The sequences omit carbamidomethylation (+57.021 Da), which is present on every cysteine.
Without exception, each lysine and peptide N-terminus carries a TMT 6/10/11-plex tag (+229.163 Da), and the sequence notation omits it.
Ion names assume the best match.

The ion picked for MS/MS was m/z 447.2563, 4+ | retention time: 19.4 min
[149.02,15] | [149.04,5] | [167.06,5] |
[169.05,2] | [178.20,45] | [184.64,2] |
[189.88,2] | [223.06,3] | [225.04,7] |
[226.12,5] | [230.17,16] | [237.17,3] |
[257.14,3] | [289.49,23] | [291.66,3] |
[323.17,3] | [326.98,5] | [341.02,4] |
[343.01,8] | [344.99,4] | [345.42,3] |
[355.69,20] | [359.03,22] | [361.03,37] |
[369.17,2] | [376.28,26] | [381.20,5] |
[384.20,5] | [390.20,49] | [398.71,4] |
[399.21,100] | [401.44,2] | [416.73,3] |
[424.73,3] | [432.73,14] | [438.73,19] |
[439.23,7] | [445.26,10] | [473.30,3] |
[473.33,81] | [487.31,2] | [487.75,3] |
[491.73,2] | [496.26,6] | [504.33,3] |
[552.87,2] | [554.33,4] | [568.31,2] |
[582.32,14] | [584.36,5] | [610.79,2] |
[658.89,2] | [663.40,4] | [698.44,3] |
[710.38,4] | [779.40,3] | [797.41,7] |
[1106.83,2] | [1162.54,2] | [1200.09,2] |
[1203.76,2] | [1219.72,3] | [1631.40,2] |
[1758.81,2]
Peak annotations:
  376.28 y1
  473.33 y2
  237.17 y2^2
  698.44 y4
  445.26 b2
  582.32 b3
  291.66 b3^2
  710.38 b4
  355.69 b4^2
  797.41 b5
  399.21 b5^2
  496.26 b7^2
  584.36 y3-NH3
  779.40 b5-H2O
  390.20 b5-H2O^2
  438.73 b6-H2O^2
  439.23 b6-NH3^2
  487.75 b7-NH3^2
  554.33 a3
  226.12 internal PQ
  323.17 internal PPQ
  230.17 intact tag
Peptide: SQHQSPPPPQPK
Estimated confidence: almost certain, 99%
Elemental formula: C74[13C]8H130N20[15N]2O22
Error: +1.2 ppm
Explained intensity: 59%
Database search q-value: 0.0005
Protein match: Polyadenylate-binding protein-interacting protein 1 (Paip1, F6Y616)
Position in protein: 43-54
Species: Mus musculus
Neutral mass: 1784.996 Da

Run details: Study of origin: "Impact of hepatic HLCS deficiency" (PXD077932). The sample was taken from Mus musculus. Sample details: run type: fraction series; material: liver; genotype: Hlcs floxed; time: 24 h fasted; tmt mix: eGFP-injected control and iCre-injected Hlcs liver knockout; fraction: 16. Cleavage enzyme: trypsin. These are HCD spectra acquired on Orbitrap Fusion Lumos.